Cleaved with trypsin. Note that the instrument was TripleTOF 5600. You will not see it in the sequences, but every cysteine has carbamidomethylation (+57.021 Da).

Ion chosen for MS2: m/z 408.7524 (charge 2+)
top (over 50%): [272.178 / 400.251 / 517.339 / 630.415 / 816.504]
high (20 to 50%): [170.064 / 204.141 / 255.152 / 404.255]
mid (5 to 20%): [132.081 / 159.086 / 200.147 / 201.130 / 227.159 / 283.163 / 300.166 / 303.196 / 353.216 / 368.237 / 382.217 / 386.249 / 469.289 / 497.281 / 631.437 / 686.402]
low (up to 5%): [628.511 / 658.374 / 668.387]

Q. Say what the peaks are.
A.
a2+: 272.178
b2+: 300.166
y4+: 404.255
y5+: 517.339
y6+: 630.415
precursor+: 816.504

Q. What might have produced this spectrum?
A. WLITVGK
Estimated probability: 95%